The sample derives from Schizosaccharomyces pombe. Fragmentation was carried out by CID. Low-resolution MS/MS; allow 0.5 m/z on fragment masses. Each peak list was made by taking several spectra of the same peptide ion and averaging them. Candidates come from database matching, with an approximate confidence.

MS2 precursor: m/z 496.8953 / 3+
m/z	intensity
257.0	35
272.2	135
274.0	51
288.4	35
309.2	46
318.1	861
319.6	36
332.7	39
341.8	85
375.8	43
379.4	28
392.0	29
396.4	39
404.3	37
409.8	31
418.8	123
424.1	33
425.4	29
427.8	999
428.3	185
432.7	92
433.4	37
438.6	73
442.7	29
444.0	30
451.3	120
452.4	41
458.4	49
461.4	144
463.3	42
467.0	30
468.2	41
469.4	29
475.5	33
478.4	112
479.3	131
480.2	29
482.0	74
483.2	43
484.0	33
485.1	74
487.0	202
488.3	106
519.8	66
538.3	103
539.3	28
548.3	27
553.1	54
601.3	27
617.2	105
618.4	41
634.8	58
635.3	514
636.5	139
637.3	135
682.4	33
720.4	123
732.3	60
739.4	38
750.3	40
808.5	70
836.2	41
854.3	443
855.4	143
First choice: TGHAGEEGDPSYIR
How sure: 99%
Chemical formula: C62H93N19O24
Theoretical neutral mass: 1487.6641 Da
Order not shown by the fragments: T1-G5, Y12-R14
Peak annotations: {"y3 +YIR": 451.3, "y4 +S": 538.3, "y5 +P": 635.3, "y5^2": 318.1, "y6 +D": 750.3, "y7^2 +G": 404.3, "b5": 424.1, "b7 +EE": 682.4, "b7^2": 341.8, "b8 +G": 739.4, "b9 +D": 854.3, "b9^2": 427.8, "y5-H2O": 617.2, "b9-H2O^2": 418.8, "y3 M+1": 452.4, "y4 M+1": 539.3, "b9 M+1": 855.4}